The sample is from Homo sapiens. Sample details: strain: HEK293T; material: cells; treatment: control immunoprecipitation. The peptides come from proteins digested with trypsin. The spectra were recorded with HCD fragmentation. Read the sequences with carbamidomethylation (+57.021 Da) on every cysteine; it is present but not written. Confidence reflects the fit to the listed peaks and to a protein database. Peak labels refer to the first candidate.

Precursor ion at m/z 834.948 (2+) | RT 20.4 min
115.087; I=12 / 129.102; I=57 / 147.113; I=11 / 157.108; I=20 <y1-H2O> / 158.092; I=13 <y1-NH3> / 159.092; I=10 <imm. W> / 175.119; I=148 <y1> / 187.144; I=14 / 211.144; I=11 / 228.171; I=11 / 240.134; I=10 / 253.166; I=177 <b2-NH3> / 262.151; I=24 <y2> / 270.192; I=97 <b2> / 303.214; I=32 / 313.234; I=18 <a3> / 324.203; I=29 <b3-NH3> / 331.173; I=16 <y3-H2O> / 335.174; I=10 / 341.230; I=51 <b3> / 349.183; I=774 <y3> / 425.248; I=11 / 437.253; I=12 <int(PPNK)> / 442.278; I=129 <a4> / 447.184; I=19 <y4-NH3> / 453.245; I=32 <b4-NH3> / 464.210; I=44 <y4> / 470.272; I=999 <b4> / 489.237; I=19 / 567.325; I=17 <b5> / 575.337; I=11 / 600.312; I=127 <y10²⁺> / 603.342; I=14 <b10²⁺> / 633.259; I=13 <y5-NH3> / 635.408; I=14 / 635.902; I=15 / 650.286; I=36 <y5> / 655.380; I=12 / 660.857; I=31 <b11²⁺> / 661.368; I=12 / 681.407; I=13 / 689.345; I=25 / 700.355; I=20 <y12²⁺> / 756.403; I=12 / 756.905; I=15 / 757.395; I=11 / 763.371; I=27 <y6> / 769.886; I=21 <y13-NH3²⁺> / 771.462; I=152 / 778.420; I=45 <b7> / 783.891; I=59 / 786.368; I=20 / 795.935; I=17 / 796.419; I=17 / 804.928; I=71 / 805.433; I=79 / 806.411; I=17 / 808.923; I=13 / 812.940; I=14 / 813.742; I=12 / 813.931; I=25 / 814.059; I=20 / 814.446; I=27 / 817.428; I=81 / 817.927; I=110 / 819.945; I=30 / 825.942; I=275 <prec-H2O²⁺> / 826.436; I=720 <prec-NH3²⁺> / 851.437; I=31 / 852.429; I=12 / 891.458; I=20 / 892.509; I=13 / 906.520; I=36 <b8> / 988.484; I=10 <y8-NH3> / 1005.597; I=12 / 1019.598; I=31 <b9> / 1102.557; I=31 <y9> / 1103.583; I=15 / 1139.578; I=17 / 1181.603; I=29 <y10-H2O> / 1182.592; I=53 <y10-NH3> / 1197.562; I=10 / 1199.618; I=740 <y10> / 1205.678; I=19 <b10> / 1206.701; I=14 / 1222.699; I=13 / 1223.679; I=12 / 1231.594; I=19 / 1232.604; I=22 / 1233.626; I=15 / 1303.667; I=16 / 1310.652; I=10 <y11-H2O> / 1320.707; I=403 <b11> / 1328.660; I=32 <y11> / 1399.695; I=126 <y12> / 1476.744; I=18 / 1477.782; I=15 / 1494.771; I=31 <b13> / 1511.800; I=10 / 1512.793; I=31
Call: LRAEPPNKLWDSSR 99%
Mods: none | Intensity explained: 80% | Protein match: Dual specificity protein kinase CLK2 (CLK2, P49760) | Protein positions: 482-495 | Protein's organism: Homo sapiens | Measured neutral mass: 1667.881 Da